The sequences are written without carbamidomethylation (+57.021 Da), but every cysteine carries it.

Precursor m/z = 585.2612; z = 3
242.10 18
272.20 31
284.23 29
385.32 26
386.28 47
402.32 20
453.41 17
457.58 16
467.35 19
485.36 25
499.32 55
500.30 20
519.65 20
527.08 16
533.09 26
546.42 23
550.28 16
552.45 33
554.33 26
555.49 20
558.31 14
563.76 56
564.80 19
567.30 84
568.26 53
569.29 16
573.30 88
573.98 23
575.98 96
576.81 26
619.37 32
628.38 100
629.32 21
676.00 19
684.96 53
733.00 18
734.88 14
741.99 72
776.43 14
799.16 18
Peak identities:
y2 +PR 272.20
y3 +N 386.28
y4 +L 499.32
y5 +E 628.38
b11++ 563.76
b13++ +EL 684.96
b14++ +N 741.99
b12-H2O++ 619.37
b13-H2O++ 676.00
b14-H2O++ 733.00
y4 M+1 500.30
y5 M+1 629.32
Sequence: EGDHANDTTGQELNPR 0.90
Calculated monoisotopic mass: 1752.7663 Da | Mass error: -2.6 ppm | Intensity explained: 39% | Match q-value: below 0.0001 | Neutral mass: 1752.762 Da

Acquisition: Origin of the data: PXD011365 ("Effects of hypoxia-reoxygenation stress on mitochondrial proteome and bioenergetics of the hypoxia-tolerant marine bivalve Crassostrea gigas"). Species sampled: Magallana gigas. Sample details: material: gill mitochondria; extract: phosphoprotein-enriched mitochondrial proteins. The digesting enzyme was trypsin. Fragment masses are of low resolution, good to about 0.5 m/z.